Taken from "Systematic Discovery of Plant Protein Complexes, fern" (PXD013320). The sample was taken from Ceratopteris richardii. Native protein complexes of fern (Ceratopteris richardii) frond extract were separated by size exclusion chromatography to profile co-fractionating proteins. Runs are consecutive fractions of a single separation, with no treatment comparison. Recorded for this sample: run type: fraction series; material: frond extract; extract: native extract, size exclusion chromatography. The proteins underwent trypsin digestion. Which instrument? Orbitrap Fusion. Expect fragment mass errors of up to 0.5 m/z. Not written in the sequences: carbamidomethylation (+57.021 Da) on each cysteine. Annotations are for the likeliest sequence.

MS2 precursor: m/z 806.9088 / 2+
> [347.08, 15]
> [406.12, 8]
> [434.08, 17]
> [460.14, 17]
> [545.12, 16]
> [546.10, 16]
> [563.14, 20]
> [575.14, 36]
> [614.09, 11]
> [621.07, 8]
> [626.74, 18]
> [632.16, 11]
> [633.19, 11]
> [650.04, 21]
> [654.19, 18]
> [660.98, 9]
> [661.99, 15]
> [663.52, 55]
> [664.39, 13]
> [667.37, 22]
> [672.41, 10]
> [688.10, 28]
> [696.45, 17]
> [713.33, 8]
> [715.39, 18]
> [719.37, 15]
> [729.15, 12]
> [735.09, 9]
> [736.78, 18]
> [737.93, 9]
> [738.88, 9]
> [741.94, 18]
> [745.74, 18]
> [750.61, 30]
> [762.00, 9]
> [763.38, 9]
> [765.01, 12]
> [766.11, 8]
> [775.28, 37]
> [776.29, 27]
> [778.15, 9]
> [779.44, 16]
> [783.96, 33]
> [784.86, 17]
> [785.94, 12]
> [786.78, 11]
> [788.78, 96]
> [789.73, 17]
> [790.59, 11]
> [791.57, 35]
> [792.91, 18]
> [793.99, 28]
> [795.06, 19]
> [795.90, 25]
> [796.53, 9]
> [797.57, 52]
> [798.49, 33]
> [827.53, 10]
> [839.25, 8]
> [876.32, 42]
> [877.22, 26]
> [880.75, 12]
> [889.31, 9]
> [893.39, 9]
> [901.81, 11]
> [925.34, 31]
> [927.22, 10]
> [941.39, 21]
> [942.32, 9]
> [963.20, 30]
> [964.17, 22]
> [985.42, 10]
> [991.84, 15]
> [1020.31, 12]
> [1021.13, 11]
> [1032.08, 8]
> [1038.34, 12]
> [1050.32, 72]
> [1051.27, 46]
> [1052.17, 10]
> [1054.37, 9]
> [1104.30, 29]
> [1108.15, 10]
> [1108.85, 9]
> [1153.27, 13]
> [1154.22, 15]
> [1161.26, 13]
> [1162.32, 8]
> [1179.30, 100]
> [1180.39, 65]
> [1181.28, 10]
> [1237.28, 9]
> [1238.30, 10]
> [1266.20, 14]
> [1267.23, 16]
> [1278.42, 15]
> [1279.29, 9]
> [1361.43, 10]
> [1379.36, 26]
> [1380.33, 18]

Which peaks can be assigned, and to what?
y3 +LSK = 347.08, y4 +L = 460.14, y5 +D = 575.14, y6 +L = 688.10, y7 +S = 775.28, y8 +T = 876.32, y9 +S = 963.20, y10 +S = 1050.32, y11 +E = 1179.30, y12 +V = 1278.42, b4 = 434.08, b5 +E = 563.14, b6 +S = 650.04, b9 +STS = 925.34, b10 +L = 1038.34, b11 +D = 1153.27, b13 +LL = 1379.36, b5-H2O = 545.12, b5-NH3 = 546.10, b6-H2O = 632.16, b10-H2O = 1020.31, b13-H2O = 1361.43, precursor-H2O²⁺ = 797.57, y8+i = 877.22, y9+i = 964.17, y10+i = 1051.27, y11+i = 1180.39, y12+i = 1279.29, b13+i = 1380.33

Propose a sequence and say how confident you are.
GYNVESSTSLDLLSK - 0.99

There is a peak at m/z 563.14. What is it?
The annotation at m/z 563.14 is b5, which stands for the first 5 residues (GYNVE), charge 1+.

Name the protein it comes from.
Sulfurtransferase (KP509_14G038900, A0A8T2T8R1), residues 226 to 240.

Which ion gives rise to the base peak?
m/z: 1179.30 | Ion: y11 | Description: the last 11 residues (ESSTSLDLLSK), charge 1+